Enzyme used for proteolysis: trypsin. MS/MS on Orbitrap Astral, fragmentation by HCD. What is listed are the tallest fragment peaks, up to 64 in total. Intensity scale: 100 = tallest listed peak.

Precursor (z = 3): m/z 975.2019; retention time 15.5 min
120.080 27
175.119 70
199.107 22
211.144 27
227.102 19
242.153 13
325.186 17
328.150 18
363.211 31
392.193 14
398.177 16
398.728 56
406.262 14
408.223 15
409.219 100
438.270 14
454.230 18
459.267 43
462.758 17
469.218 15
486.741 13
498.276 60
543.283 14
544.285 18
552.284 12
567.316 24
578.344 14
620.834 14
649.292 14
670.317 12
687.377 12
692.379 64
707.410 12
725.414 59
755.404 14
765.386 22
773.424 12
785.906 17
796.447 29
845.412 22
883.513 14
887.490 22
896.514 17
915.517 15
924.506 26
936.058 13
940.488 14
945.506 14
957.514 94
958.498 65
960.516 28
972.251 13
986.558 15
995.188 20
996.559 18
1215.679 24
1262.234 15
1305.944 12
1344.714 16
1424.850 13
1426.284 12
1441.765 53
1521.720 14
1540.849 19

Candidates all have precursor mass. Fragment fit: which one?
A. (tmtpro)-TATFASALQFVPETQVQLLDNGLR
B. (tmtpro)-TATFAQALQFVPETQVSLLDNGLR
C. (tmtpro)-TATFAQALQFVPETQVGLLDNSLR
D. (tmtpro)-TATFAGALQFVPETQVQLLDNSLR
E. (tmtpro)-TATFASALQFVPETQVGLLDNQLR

B fits best. b and y ions that find a matching peak: 7 for A, 14 for B, 12 for C, 6 for D and 5 for E.

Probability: 99%
Ion assignments: 175.119 is y(1), 725.414 is b(4), 1441.765 is y(13), 459.267 is y(4), 796.447 is b(5), 120.080 is immonium F, 924.506 is b(6), 1215.679 is y(11), 887.490 is y(8), 1540.849 is y(14), 328.150 is internal PET, 896.514 is a(6), 1344.714 is y(12), 986.558 is y(9), 578.344 is b(3), 406.262 is b(1), 707.410 is b(4)-H2O, 687.377 is y(6)